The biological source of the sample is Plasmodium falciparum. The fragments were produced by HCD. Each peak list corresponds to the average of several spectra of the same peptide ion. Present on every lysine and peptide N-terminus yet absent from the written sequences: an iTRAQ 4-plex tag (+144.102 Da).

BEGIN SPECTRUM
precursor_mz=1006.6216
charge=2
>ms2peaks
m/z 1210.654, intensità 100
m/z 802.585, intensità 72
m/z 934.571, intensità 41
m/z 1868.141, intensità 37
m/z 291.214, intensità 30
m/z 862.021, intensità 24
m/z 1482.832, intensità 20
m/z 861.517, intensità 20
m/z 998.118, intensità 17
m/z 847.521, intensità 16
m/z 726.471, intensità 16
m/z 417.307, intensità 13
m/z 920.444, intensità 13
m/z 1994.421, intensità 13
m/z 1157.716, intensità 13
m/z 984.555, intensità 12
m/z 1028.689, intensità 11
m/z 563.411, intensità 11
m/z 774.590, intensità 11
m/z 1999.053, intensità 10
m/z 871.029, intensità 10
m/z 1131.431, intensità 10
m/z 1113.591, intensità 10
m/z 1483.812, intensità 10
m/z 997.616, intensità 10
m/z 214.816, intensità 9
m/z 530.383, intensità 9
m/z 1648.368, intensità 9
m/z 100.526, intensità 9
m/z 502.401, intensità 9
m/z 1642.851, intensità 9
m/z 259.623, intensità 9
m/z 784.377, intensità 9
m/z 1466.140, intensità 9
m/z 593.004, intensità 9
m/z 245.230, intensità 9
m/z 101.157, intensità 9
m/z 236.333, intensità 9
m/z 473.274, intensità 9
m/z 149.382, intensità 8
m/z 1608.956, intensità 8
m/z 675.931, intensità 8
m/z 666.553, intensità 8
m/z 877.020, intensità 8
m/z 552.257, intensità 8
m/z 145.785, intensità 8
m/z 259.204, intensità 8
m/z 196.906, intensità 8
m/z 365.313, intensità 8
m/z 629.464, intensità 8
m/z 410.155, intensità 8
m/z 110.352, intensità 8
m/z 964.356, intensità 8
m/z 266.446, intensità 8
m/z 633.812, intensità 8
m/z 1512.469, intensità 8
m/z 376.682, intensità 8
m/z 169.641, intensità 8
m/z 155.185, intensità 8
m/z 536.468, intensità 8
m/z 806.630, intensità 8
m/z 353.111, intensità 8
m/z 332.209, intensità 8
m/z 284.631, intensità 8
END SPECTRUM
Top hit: KIKPEEEYKK (prob. 0.99)
Mods: only the fixed ones
Calculated mass: 2011.2287 Da
Bond coverage: 9 of 9
Fragment ions: y1 at 291.21, b1 at 417.31, a2 at 502.40, b2 at 530.38, y2 at 563.41, y3 at 726.47, a3 at 774.59, b3 at 802.59, b9^2+ at 861.52, b9^2+ M+1 at 862.02, int(PEEEYK) at 920.44, y5 at 984.56, precursor-H2O^2+ at 997.62, precursor-NH3^2+ at 998.12, b5 at 1028.69, y6 at 1113.59, b6 at 1157.72, y7 at 1210.65, y8 at 1482.83, y8 M+1 at 1483.81